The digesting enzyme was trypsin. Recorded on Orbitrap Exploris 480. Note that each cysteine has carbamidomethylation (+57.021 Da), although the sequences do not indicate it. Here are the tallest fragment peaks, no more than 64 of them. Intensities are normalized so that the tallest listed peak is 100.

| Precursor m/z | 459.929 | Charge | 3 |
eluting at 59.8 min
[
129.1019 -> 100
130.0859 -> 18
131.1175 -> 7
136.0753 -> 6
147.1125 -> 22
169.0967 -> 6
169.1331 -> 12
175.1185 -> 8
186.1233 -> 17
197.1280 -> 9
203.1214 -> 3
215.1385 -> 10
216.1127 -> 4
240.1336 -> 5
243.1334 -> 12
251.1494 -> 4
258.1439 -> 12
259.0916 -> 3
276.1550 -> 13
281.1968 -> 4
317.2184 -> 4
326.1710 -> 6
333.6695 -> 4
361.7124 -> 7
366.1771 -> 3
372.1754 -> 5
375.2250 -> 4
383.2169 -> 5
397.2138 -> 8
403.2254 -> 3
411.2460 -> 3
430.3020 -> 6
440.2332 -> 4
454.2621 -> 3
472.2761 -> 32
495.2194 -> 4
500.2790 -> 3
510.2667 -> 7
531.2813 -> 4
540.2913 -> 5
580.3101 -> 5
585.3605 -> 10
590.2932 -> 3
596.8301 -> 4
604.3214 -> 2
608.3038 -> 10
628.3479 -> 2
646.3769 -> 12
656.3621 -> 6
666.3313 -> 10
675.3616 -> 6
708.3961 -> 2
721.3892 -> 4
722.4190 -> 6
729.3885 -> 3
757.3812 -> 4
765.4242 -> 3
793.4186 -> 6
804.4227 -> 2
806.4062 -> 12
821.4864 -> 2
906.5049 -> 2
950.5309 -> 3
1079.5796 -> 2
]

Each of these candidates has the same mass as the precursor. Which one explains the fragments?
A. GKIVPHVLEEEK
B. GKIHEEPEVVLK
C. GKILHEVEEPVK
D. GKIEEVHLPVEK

It is D, GKIEEVHLPVEK. The b and y ion matches total 6 for A, 6 for B, 7 for C and 18 for D.

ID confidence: near certain, 99%
Fragment ions:
* 129.1019 = y1-H2O
* 130.0859 = y1-NH3
* 147.1125 = y1
* 169.0967 = b2-NH3
* 186.1233 = b2
* 258.1439 = y2-H2O
* 276.1550 = y2
* 281.1968 = b3-H2O
* 326.1710 = int. PVE
* 361.7124 = y6++
* 366.1771 = int. EVH
* 372.1754 = int. IEE
* 375.2250 = y3
* 397.2138 = b7++
* 411.2460 = y7++
* 454.2621 = y4-H2O
* 472.2761 = y4
* 495.2194 = int. EEVH
* 531.2813 = y9-H2O++
* 540.2913 = y9++
* 585.3605 = y5
* 596.8301 = y10++
* 656.3621 = b6
* 722.4190 = y6
* 765.4242 = a7
* 793.4186 = b7
* 821.4864 = y7
* 906.5049 = b8
* 950.5309 = y8
* 1079.5796 = y9
Likely interfering peptide: LCTDLGLK (2+), giving y3 317.2184, y4 430.3020, y6 646.3769, y7 806.4062